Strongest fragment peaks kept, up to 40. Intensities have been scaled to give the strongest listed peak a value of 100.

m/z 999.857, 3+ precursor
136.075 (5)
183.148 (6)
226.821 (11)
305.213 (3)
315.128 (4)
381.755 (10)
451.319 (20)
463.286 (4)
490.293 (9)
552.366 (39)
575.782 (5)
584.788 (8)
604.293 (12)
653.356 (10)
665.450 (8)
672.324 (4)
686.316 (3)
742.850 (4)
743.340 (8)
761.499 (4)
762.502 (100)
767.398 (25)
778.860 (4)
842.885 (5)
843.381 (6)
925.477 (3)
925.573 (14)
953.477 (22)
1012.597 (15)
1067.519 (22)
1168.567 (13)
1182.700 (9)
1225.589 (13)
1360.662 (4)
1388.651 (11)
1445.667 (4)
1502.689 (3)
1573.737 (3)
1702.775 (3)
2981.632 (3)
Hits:
1) [TMTpro]-GQYNWNTGYGGAELGLSYPITK[TMTpro] (firm)
Chemical formula: C125[13C]14H207N29[15N]4O40; Calculated mass: 2996.5529 Da; Measured neutral mass: 2996.549 Da; Order not fixed by the main ion series: G1-Q2, G15-L16
Fragment assignments:
- y4, 762.502
- y2, 552.366
- b4, 767.398
- b6, 1067.519
- b5, 953.477
- y1, 451.319
- y6, 1012.597
- y5, 925.573
- b7, 1168.567
- b8, 1225.589
- b9, 1388.651
- b3, 653.356
- y4++, 381.755
- y8, 1182.700
- b2, 490.293
- y3, 665.450
- imm(Y), 136.075
- b10, 1445.667
- GGAE internal, 315.128
- y5++, 463.286
- a9, 1360.662
- a5, 925.477
- b13, 1702.775
- whole tag, 305.213
- b11, 1502.689
- b12, 1573.737

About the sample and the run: The sample was digested using trypsin. Mass spectrometer used: Orbitrap Fusion Lumos.